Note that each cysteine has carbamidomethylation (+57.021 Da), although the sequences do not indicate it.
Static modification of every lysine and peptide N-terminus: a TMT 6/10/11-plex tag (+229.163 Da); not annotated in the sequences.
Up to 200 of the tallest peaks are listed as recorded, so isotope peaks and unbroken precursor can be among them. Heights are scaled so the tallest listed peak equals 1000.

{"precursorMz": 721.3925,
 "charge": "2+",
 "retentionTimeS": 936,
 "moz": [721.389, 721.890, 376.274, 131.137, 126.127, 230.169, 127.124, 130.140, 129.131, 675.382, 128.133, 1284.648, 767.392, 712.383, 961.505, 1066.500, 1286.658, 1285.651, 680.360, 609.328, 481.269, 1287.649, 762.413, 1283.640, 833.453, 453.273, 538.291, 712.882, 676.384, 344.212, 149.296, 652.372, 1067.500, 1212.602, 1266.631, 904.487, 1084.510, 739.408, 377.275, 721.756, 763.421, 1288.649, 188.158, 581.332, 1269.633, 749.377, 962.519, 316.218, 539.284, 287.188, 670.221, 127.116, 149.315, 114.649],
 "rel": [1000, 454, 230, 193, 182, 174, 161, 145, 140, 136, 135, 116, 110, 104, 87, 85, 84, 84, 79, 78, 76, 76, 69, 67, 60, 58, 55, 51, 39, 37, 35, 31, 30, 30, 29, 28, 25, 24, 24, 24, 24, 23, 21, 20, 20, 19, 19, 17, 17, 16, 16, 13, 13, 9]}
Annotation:
reporter	126.127
reporter	127.124
reporter	128.133
reporter	129.131
reporter	130.140
reporter	131.137
cleaved tag	230.169
b1	287.188
a2	316.218
b2	344.212
y1	376.274
y1 M+1	377.275
a3	453.273
b3	481.269
b4	538.291
a5	581.332
b5	609.328
y4	675.382
y4 M+1	676.384
b6	680.360
prec-H2O++	712.383
prec-H2O++ M+1	712.882
prec++	721.389
prec++ M+1	721.890
b7-H2O	749.377
y5	762.413
y5 M+1	763.421
b7	767.392
y6	833.453
y7	904.487
y8	961.505
b10	1066.500
b10 M+1	1067.500
Peptide call: GGHGAASPSDK
Assignment confidence: very strong, 99%
Also possible: none close
Modifications: only the fixed ones
Chemical formula: C55[13C]8H102N16[15N]2O20
Bonds covered: 8 of 10
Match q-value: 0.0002
From protein: Cytoskeleton-associated protein 4 (Ckap4, Q8BMK4)
Protein positions: 11-21
Protein's organism: Mus musculus
Measured neutral mass: 1440.770 Da

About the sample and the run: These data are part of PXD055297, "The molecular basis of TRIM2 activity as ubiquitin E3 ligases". The study covers Homo sapiens and Mus musculus. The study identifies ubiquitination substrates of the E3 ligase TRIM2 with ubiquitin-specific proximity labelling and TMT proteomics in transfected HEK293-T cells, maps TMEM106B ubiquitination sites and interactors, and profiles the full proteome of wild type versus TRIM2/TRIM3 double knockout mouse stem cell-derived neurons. The sample: method: TMT isobaric labelling, high pH reversed-phase fractionation, nanoLC-MS/MS DDA; fraction: fraction 7. Proteins were proteolysed with trypsin. Peptide fragmentation: HCD.